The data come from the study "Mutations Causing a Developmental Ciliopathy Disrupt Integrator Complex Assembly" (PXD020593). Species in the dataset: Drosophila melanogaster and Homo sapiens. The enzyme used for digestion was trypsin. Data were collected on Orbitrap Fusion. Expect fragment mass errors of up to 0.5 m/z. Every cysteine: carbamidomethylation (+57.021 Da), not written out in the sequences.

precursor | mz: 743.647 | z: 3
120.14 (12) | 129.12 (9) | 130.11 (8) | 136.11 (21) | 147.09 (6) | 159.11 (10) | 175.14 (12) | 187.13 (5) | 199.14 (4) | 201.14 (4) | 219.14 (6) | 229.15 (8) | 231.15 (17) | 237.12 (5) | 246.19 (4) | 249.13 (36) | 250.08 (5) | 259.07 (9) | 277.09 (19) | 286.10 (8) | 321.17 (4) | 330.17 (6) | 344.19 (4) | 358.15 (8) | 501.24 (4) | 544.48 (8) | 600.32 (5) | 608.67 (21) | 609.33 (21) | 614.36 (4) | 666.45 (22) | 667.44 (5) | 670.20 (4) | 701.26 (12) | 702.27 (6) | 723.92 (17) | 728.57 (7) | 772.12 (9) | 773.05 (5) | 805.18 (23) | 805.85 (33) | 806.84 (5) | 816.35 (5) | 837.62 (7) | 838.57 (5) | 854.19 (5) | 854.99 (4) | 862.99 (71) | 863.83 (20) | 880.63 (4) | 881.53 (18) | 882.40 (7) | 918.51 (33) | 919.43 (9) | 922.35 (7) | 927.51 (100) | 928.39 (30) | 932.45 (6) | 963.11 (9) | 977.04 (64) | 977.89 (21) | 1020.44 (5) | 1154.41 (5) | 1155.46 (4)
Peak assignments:
y1 +R	175.14
y3 +YY	501.24
y4 +L	614.36
y5 +S	701.26
y6 +D	816.35
y8(2+) +RD	544.48
y9(2+) +E	608.67
y10(2+) +D	666.45
y11(2+) +D	723.92
y12(2+) +Y	805.18
y13(2+) +D	862.99
y14(2+) +E	927.51
y15(2+) +V	977.04
b2 +EF	277.09
y2-NH3	321.17
y14-H2O(2+)	918.51
b2-H2O	259.07
b3-H2O	358.15
a2	249.13
imm(F)	120.14
imm(Y)	136.11
y5 isotope	702.27
Candidate peptides:
* EFVEDYDDERDDSLYYR (confidence 99%)
Chemical formula: C97H133N23O38 | Share of listed intensity explained: 58% | Backbone bonds with an ion: 13 of 16 | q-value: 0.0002 | Organism: Drosophila melanogaster | Neutral mass: 2227.919 Da